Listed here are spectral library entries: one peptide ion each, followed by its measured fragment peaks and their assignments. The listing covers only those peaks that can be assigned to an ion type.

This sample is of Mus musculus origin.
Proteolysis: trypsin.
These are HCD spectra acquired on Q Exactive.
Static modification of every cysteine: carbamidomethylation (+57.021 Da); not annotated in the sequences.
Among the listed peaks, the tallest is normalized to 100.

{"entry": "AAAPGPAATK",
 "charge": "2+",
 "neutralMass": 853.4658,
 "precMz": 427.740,
 "mz": [70.066,74.061,84.081,115.087,127.087,129.102,130.087,141.102,143.081,147.113,155.082,169.097,214.117,248.161,321.184,323.172,356.703,394.206,487.289,544.308,641.362,712.396],
 "intensity": [73,11,18,27,7,22,10,8,100,14,11,28,20,8,96,6,12,6,9,19,36,7],
 "label": ["immonium P","immonium T","immonium K-NH3","a2","internal-PG-CO","y1-H2O","y1-NH3","internal-AP-CO","b2","y1","internal-PG","internal-AP","b3","y2","y7++","internal-APGP","y8++","internal-PGPAA","y5","y6","y7","y8"]}
ID confidence: almost certain, 99%